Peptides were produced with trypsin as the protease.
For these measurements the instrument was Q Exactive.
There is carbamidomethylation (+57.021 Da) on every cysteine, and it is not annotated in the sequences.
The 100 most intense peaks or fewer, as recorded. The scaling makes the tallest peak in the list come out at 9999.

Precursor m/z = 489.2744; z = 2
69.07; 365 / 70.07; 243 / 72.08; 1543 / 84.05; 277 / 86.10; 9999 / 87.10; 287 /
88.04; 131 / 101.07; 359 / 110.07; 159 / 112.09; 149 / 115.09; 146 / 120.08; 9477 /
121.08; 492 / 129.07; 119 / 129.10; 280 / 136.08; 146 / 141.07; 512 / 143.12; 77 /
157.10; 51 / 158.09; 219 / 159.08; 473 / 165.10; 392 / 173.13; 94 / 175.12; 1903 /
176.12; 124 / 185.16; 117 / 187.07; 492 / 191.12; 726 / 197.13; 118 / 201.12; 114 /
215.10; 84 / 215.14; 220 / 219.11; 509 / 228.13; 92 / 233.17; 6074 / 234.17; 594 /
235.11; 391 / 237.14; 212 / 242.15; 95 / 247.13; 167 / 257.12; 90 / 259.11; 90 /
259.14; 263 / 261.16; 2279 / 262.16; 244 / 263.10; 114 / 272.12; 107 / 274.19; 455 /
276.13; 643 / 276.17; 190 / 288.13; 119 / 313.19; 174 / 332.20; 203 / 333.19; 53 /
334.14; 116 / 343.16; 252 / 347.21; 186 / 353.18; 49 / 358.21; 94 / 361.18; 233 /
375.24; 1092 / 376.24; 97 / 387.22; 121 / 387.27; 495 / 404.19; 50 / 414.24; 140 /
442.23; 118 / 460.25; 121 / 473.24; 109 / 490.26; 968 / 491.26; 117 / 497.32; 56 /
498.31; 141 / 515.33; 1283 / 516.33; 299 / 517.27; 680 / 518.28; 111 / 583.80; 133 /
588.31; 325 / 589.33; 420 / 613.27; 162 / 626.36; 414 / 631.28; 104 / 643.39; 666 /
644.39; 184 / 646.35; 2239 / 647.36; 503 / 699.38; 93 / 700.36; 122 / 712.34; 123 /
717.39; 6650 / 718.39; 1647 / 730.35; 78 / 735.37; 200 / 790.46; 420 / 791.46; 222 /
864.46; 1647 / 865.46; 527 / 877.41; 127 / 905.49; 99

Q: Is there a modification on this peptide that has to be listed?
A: No, there is none to report.

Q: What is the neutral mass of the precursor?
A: Result 976.534 Da; calc: (m/z − 1.00728) × 2.

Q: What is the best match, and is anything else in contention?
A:
  IFAGVDVTR: 99%

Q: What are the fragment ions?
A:
- 72.08: imm V
- 86.10: imm L/I
- 87.10: imm L/I M+1
- 88.04: imm D
- 101.07: int. AG-CO
- 112.09: imm R-NH3
- 120.08: imm F
- 121.08: imm F M+1
- 129.07: int. AG
- 129.10: int. GV-CO
- 157.10: int. GV
- 158.09: y(1)-NH3
- 173.13: int. VT-CO
- 175.12: y(1)
- 176.12: y(1) M+1
- 191.12: int. FA-CO
- 201.12: int. VT
- 215.10: int. VD
- 219.11: int. FA
- 228.13: int. AGV
- 233.17: a(2)
- 234.17: a(2) M+1
- 259.14: y(2)-NH3
- 261.16: b(2)
- 262.16: b(2) M+1
- 272.12: int. GVD
- 276.13: int. FAG
- 276.17: y(2)
- 332.20: b(3)
- 343.16: int. AGVD
- 358.21: y(3)-NH3
- 375.24: y(3)
- 376.24: y(3) M+1
- 473.24: y(4)-NH3
- 589.33: y(5)
- 646.35: y(6)
- 647.36: y(6) M+1
- 699.38: y(7)-H2O
- 700.36: y(7)-NH3
- 717.39: y(7)
- 718.39: y(7) M+1
- 864.46: y(8)
- 865.46: y(8) M+1

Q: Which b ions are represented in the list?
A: b2 and b3.

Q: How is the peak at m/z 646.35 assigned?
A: m/z 646.35: y(6), the last 6 residues (GVDVTR), charge 1+.

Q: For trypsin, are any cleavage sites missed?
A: Missed sites: 0.

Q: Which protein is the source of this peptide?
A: Succinate dehydrogenase flavoprotein subunit (sdhA, Q59661), residues 338 to 346 (shared; other genes: 1).